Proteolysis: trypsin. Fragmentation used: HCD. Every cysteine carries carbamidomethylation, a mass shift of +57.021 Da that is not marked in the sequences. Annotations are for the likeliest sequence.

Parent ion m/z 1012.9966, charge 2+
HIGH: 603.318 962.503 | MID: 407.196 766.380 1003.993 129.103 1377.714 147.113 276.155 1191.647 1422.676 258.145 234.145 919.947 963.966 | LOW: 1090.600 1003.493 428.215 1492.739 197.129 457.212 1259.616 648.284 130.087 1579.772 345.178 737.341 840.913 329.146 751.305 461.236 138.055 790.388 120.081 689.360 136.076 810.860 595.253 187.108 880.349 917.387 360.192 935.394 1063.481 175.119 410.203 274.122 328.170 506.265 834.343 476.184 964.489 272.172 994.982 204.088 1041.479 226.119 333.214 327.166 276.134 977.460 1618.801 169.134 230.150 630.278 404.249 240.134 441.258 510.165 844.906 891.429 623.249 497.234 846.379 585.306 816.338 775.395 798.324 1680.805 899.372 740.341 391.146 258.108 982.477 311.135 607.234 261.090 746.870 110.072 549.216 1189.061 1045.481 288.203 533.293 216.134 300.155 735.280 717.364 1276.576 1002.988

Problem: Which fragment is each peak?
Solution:
  129.10 y1-H2O
  130.09 y1-NH3
  136.08 Imm-Y
  147.11 y1
  169.13 int(PV-CO)
  187.11 b2
  197.13 int(PV)
  216.13 a3
  226.12 b3-H2O
  230.15 int(TK)
  258.15 y2-H2O
  261.09 int(ME)
  276.16 y2
  327.17 b4-H2O
  328.17 int(PVM)
  345.18 b4
  360.19 int(PVY)
  407.20 y3
  428.22 b5-H2O
  457.21 int(PVME)
  506.27 y4
  585.31 y5-H2O
  603.32 y5
  630.28 b7-H2O
  648.28 b7
  689.36 y12 2+
  746.87 y13 2+
  766.38 y6
  790.39 y14 2+
  816.34 b9-H2O
  834.34 b9
  840.91 y15 2+
  891.43 y16 2+
  917.39 b10-H2O
  919.95 y17 2+
  935.39 b10
  962.50 y8
  1003.99 parent-H2O 2+
  1045.48 b11-H2O
  1090.60 y9
  1191.65 y10
  1259.62 b13
  1377.71 y12
  1422.68 b14
  1492.74 y13
  1579.77 y14
  1618.80 b16
  1680.81 y15

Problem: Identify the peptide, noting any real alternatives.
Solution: VSGTTSN[Deamidated]GETKPVYPVMEK
Match confidence: firm, 99%
Could also be: none in contention

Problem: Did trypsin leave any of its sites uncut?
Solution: There are none.

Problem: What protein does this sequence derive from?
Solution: Sodium- and chloride-dependent GABA transporter 2 (SLC6A13, Q9NSD5), residues 5 to 23.

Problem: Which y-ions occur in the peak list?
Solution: y1, y2, y3, y4, y5, y6, y8, y9, y10, y12, y13, y14, y15, y16 and y17.

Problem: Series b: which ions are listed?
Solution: b2, b4, b7, b9, b10, b13, b14 and b16.